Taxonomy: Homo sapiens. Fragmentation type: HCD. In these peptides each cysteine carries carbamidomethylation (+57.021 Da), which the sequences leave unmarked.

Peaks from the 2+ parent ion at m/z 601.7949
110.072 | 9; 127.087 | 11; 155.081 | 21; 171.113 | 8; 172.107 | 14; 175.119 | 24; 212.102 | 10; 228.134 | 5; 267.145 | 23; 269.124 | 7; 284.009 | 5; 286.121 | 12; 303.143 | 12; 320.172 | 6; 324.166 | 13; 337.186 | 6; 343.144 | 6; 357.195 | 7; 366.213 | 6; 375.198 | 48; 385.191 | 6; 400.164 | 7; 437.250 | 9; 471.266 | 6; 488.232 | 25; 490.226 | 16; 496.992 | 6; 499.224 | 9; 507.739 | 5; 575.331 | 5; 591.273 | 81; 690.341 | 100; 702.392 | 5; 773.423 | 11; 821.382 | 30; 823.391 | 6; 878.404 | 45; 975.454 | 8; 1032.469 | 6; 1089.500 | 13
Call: LGGPGMVTDAER
Probability: 0.99
Modified residues: none
Formula: C49H83N15O18S
Theoretical neutral mass: 1201.5761 Da
Explained intensity: 75%
Cleavages seen: 10 of 11
Neutral mass: 1201.575 Da
Peak annotations:
  127.087 internal GP-CO
  155.081 internal GP
  171.113 b2
  175.119 y1
  212.102 internal GGP
  228.134 b3
  269.124 internal GGPG
  286.121 internal PGM
  343.144 internal GPGM
  375.198 y3
  385.191 internal PGMV
  488.232 y9++
  490.226 y4
  507.739 y10-H2O++
  591.273 y5
  690.341 y6
  821.382 y7
  878.404 y8
  975.454 y9
  1032.469 y10
  1089.500 y11